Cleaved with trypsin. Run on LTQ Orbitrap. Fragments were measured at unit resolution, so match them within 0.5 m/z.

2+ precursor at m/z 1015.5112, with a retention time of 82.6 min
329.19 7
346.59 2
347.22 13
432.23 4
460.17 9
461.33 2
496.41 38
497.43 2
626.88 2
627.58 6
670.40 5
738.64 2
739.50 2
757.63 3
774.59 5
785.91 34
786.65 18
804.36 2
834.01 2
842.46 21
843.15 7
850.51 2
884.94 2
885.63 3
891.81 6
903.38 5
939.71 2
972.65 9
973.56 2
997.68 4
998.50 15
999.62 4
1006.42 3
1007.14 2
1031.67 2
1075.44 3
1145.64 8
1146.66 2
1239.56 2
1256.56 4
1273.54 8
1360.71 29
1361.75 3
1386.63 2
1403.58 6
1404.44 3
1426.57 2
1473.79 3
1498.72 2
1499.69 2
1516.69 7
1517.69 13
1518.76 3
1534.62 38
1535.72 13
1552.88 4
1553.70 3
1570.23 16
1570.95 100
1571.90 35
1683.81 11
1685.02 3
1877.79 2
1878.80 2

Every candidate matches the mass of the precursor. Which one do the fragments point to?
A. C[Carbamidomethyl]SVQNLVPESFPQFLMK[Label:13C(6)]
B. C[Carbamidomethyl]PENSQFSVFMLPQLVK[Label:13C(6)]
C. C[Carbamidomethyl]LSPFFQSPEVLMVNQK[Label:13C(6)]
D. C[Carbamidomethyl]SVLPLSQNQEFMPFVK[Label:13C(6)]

Result: D, C[Carbamidomethyl]SVLPLSQNQEFMPFVK[Label:13C(6)].

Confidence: very high
Annotation:
b(3)-H2O: 329.19
b(3): 347.22
a(4): 432.23
b(4): 460.17
b(4) isotope: 461.33
y(4): 496.41
y(4) isotope: 497.43
y(5): 627.58
b(6): 670.40
b(7)-H2O: 739.50
y(6): 774.59
y(13)^2: 785.91
y(14)^2: 842.46
y(7): 903.38
y(8): 1031.67
y(9): 1145.64
y(9) isotope: 1146.66
b(11)-NH3: 1239.56
y(10): 1273.54
y(11): 1360.71
y(11) isotope: 1361.75
b(12)-NH3: 1386.63
b(12): 1403.58
b(12) isotope: 1404.44
y(12): 1473.79
b(13)-H2O: 1516.69
b(13)-NH3: 1517.69
b(13)-NH3 isotope: 1518.76
b(13): 1534.62
b(13) isotope: 1535.72
y(13)-H2O: 1552.88
y(13)-H2O isotope: 1553.70
y(13): 1570.95
y(13) isotope: 1571.90
y(14): 1683.81
b(16): 1877.79
b(16) isotope: 1878.80